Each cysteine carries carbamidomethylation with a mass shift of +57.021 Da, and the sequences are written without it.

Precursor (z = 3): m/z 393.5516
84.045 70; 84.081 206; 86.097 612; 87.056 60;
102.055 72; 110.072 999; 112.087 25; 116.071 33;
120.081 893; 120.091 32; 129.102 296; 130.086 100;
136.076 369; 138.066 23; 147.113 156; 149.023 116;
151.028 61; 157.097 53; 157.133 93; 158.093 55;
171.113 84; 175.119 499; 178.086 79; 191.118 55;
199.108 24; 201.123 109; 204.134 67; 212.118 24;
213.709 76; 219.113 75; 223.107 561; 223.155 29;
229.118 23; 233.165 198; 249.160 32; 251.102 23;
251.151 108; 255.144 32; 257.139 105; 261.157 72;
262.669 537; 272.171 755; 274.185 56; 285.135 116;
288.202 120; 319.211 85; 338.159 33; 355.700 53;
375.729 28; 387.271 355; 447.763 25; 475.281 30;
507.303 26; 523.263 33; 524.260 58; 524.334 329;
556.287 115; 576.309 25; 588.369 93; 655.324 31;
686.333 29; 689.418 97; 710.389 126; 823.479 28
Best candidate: HFALGEHVLR (99%)
Molecular formula: C54H83N17O13
Error: -2.2 ppm
Bonds covered: 7 of 9
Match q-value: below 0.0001
Protein match: PH domain-containing protein (DPMN_140452, A0A9D4JGP4)
Residues: 57-66
Taxon: Dreissena polymorpha
Neutral mass: 1177.633 Da
Order not shown by the fragments: H1-F2, G5-E6
Assignments:
immonium E-18 84.045
immonium L/I 86.097
immonium E 102.055
immonium H 110.072
immonium R-17 112.087
immonium F 120.081
y1-17 158.093
internal-LG 171.113
y1 175.119
internal-FA-28 191.118
internal-FA 219.113
a2 257.139
y4^2 262.669
b2 285.135
y2 288.202
b3-18 338.159
y6^2 355.700
y3 387.271
y8^2 447.763
y4-17 507.303
y4 524.334
b6 655.324
y6 710.389
y7 823.479

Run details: Species sampled: Dreissena polymorpha. The proteins underwent trypsin digestion. Instrument = Q Exactive.